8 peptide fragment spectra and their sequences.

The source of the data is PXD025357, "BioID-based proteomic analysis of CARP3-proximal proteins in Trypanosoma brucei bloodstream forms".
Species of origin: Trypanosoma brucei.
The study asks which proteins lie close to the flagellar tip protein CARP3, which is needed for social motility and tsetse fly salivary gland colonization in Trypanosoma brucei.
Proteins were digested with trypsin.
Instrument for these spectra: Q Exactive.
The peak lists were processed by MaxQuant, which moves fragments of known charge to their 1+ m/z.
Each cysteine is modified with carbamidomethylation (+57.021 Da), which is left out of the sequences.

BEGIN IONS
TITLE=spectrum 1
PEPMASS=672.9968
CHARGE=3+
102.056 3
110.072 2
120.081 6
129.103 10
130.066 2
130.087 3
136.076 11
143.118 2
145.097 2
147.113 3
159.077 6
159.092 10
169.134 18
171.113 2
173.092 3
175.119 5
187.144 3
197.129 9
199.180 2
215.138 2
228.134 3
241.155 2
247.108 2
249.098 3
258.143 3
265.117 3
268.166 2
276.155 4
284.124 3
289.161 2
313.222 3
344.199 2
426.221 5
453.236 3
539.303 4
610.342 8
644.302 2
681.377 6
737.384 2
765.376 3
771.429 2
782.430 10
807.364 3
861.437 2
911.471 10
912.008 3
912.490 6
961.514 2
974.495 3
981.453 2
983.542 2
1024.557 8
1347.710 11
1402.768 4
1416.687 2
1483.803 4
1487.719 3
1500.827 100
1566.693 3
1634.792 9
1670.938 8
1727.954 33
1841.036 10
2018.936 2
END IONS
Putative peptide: DAPVFADNYLETAALHNR [99%]
What each peak is: imm. E = 102.06, imm. H = 110.07, imm. F = 120.08, imm. Y = 136.08, a2 = 159.08, y1 = 175.12, int APV = 268.17, b3 = 284.12, y2 = 289.16, int PVF = 344.20, y3 = 426.22, y4 = 539.30, y5 = 610.34, int PVFADN = 644.30, y6 = 681.38, y7 = 782.43, y8 = 911.47, y9 = 1024.56, y12 = 1416.69, y13 = 1487.72, y14 = 1634.79

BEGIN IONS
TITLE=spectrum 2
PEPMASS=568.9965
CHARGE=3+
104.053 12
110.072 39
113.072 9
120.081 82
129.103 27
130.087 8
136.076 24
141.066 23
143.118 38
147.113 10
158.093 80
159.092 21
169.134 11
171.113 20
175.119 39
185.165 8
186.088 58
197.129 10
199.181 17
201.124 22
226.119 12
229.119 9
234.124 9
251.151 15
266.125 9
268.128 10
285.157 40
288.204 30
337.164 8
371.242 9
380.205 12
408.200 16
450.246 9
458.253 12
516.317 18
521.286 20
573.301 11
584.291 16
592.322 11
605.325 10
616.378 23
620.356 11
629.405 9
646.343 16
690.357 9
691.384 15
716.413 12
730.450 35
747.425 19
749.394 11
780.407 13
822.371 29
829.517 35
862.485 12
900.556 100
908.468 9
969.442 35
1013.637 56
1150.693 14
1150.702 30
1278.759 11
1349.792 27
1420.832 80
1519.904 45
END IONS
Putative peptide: NAVAAGAHLAVTIVELR [99%]
What each peak is: imm. H = 110.07, int AV-CO = 143.12, a2 = 158.09, int AV = 171.11, y1 = 175.12, b2 = 186.09, int VT = 201.12, int VE = 229.12, int HL = 251.15, int GAH = 266.13, b3-NH3 = 268.13, b3 = 285.16, y2 = 288.20, int AGAH = 337.16, y4 = 516.32, y5 = 629.41, y6 = 730.45, y7 = 829.52, y8 = 900.56, y9 = 1013.64, y10 = 1150.69, y12 = 1278.76, y13 = 1349.79, y14 = 1420.83, y15 = 1519.90

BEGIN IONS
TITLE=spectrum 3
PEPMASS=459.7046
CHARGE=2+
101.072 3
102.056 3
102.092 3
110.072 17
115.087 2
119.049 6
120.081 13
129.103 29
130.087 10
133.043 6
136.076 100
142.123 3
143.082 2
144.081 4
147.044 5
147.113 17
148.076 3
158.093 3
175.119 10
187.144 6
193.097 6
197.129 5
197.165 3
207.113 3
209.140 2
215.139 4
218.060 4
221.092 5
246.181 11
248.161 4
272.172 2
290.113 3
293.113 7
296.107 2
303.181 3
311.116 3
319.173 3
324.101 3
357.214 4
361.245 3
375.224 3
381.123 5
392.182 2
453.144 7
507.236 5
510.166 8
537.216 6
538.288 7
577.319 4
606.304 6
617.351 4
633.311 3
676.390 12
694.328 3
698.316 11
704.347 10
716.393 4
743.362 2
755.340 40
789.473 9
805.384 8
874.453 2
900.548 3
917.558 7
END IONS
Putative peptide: YGCYEVK [99%]
What each peak is: imm. E = 102.06, y1-H2O = 129.10, y1-NH3 = 130.09, imm. C(cam) = 133.04, imm. Y = 136.08, y1 = 147.11, a2 = 193.10, int GC = 218.06, b2 = 221.09, y2 = 246.18, int YE = 293.11, int CY-CO = 296.11, int CY = 324.10, y3-H2O = 357.21, y3 = 375.22, b3 = 381.12, int YEV = 392.18, int CYE = 453.14, int GCYE = 510.17, y4 = 538.29, y5 = 698.32, y6 = 755.34

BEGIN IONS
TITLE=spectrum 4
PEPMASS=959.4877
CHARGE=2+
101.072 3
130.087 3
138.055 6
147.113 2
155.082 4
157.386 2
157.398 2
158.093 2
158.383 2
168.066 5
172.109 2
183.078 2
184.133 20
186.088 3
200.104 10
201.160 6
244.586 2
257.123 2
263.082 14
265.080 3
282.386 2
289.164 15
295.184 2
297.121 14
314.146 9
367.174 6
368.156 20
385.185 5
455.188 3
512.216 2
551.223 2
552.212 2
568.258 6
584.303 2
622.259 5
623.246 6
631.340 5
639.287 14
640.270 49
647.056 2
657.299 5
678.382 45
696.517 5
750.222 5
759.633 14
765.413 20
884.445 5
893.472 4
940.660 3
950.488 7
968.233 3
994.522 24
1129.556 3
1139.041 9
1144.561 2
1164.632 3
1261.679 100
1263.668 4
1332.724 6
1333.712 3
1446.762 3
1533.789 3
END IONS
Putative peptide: QANASNAPGITQSPGYTLK [99%]
What each peak is: a1 = 101.07, y1-NH3 = 130.09, y1 = 147.11, int PG = 155.08, int AN-CO = 158.09, a2 = 172.11, b2-NH3 = 183.08, int AN = 186.09, b2 = 200.10, int ANA = 257.12, b3-NH3 = 297.12, b3 = 314.15, b4-H2O = 367.17, b4-NH3 = 368.16, b4 = 385.19, b5-NH3 = 455.19, b6-H2O = 568.26, int PGITQS = 584.30, y12++ = 631.34, b7-H2O = 639.29, b7-NH3 = 640.27, b7 = 657.30, y6 = 678.38, y7 = 765.41, y8 = 893.47, precursor-H2O++ = 950.49, y9 = 994.52, y11 = 1164.63, y12 = 1261.68, y13 = 1332.72, y14 = 1446.76, y15 = 1533.79

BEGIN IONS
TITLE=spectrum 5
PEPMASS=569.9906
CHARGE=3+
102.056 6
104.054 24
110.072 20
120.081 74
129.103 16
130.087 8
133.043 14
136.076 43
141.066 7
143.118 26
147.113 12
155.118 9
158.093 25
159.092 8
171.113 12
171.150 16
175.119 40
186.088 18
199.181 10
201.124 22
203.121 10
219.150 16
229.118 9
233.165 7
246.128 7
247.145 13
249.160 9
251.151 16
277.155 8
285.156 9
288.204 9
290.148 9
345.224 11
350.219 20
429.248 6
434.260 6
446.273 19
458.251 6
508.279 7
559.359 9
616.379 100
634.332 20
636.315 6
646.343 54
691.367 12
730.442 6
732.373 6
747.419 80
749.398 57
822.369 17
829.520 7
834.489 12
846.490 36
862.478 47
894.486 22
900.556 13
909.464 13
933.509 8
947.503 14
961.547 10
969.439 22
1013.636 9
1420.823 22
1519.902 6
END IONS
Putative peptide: LHVINDGIVMGLTGLR [99%]
What each peak is: imm. M = 104.05, imm. H = 110.07, int GI-CO = 143.12, y1-NH3 = 158.09, int GI = 171.11, y1 = 175.12, b2 = 251.15, y2 = 288.20, y3 = 345.22, b3 = 350.22, y4-NH3 = 429.25, y4 = 446.27, y5 = 559.36, y6 = 616.38, b7-NH3 = 732.37, y7 = 747.42, b7 = 749.40, a8 = 834.49, y8 = 846.49, b8 = 862.48, b9 = 961.55

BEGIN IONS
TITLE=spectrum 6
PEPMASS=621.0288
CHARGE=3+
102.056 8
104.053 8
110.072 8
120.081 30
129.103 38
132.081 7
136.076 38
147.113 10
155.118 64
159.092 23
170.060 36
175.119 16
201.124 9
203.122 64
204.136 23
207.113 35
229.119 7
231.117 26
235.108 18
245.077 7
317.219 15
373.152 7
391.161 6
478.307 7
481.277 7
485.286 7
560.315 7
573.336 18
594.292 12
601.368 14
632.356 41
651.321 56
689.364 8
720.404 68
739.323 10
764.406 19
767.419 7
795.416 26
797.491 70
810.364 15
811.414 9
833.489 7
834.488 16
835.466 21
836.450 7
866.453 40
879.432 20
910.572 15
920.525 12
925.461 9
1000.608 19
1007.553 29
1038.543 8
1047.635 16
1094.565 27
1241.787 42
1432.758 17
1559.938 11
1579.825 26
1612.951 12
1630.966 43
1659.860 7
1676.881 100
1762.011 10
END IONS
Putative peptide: VMATGQLLHIPVGAGVLGK [99%]
What each peak is: imm. M = 104.05, imm. H = 110.07, y1-H2O = 129.10, y1 = 147.11, a2 = 203.12, y2 = 204.14, b2 = 231.12, y3 = 317.22, int PVGAGV = 481.28, y7 = 601.37, y9 = 797.49, y10 = 910.57, y11 = 1047.64, y16 = 1559.94, y17-H2O = 1612.95, y17 = 1630.97, y18 = 1762.01

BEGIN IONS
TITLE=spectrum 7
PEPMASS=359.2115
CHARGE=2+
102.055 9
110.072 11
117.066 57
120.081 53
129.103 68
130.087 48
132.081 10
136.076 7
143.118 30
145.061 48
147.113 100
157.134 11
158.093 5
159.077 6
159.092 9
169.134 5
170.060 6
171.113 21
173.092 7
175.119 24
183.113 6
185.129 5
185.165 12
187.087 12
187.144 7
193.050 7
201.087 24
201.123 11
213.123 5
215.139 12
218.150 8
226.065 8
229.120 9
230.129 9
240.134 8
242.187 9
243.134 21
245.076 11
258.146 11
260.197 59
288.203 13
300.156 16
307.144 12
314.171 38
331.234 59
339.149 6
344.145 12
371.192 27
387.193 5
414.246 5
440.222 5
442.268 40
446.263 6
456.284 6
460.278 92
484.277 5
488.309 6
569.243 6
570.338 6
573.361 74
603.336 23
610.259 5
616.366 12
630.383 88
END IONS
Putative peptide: TGLDIAK [99%]
What each peak is: y1-H2O = 129.10, y1-NH3 = 130.09, y1 = 147.11, b2 = 159.08, y2-NH3 = 201.12, y2 = 218.15, y3 = 331.23, y4 = 446.26, y6 = 616.37

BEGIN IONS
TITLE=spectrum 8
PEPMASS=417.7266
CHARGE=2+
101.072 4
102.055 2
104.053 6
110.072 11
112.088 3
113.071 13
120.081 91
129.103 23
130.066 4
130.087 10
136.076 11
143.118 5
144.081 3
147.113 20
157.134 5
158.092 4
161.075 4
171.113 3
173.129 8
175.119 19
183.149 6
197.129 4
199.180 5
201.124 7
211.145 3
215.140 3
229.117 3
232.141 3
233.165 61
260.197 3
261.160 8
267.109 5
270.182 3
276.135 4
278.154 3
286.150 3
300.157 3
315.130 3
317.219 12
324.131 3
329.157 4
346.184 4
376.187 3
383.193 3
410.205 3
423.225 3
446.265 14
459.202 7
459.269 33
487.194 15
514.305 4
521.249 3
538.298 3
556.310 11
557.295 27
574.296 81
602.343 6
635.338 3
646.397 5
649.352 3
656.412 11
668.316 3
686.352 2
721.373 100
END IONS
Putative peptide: IFDLNGR [99%]
What each peak is: imm. R-NH3 = 112.09, imm. F = 120.08, y1-NH3 = 158.09, y1 = 175.12, int DL-CO = 201.12, int DL = 229.12, y2 = 232.14, a2 = 233.17, b2 = 261.16, y3-NH3 = 329.16, y3 = 346.18, b3 = 376.19, y4 = 459.27, y5 = 574.30